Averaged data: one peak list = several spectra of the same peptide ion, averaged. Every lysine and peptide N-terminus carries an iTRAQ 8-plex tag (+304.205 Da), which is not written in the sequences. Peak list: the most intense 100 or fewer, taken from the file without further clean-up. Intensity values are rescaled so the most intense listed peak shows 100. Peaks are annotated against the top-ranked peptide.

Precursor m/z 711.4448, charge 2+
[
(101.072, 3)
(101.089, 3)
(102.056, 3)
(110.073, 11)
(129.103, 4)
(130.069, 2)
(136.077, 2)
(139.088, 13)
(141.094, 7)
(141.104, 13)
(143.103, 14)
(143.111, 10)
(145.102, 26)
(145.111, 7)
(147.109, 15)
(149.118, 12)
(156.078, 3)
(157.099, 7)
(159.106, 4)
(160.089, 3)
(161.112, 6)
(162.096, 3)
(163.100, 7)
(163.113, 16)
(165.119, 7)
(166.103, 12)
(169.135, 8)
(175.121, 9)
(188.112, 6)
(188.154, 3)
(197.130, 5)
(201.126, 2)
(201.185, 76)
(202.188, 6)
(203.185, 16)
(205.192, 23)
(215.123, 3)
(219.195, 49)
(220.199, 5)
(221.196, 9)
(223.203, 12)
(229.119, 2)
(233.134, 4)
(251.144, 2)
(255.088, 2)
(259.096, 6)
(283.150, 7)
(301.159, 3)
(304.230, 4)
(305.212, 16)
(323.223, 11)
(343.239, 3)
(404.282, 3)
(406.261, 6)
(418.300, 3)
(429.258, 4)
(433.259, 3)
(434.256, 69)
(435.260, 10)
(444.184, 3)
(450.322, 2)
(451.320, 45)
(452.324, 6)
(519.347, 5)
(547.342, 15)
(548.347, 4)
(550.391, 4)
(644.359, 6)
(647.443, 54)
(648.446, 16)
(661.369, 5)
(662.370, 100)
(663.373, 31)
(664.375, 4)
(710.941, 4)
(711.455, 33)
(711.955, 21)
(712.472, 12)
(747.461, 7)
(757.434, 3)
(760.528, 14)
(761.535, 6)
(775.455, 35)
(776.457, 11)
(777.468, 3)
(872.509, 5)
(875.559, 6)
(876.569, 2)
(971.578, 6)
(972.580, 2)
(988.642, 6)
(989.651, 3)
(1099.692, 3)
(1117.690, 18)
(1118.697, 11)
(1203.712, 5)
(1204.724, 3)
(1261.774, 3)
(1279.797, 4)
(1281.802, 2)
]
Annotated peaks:
451.320,y_1 +K
550.391,y_2 +V
647.443,y_3 +P
760.528,y_4 +I
875.559,y_5 +D
988.642,y_6 +I
434.256,b_1 +E
547.342,b_2 +I
662.370,b_3 +D
775.455,b_4 +I
872.509,b_5 +P
971.578,b_6 +V
644.359,b_3-H2O
406.261,a_1
519.347,a_2
747.461,a_4
711.455,prec(2+)
102.056,immonium E
305.212,whole tag
435.260,b_1 iso1
452.324,y_1 iso1
548.347,b_2 iso1
648.446,y_3 iso1
663.373,b_3 iso1
664.375,b_3 iso2
711.955,prec(2+) iso1
761.535,y_4 iso1
776.457,b_4 iso1
777.468,b_4 iso2
876.569,y_5 iso1
972.580,b_6 iso1
989.651,y_6 iso1
What it could be:
1) EIDIPVK (prob. 0.99)
PTMs: only the fixed ones; Formula: C51[13C]14H112N14[15N]2O18; Cleavages seen: 6 of 6; Order not shown by the fragments: none

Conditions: The sample under study is from Escherichia coli. The data were collected using HCD fragmentation.